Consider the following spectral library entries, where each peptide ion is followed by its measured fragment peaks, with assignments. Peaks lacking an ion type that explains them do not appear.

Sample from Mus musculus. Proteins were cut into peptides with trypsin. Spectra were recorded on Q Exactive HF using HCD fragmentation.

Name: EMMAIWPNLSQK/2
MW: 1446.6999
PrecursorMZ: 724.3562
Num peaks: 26
102.055 67 a1+
104.053 225 M immonium
129.102 136 y1-H2O+
130.086 92 y1-NH3+
147.113 166 y1+
159.092 140 W immonium
183.113 64 internal LS-H2O
201.124 68 internal LS
203.085 73 internal MA
212.103 67 internal PN
228.135 78 internal NL
233.095 317 a2+
261.090 445 b2+
325.188 97 internal PNL
362.203 145 y3+
374.121 501 b3-H2O+
392.130 187 b3+
445.158 214 b4-H2O+
463.166 173 b4+
589.333 161 y5+
686.383 999 y6+
854.451 97 y7-H2O+
872.461 752 y7+
985.545 175 y8+
1056.585 154 y9+
1187.624 78 y10+
Estimated confidence: high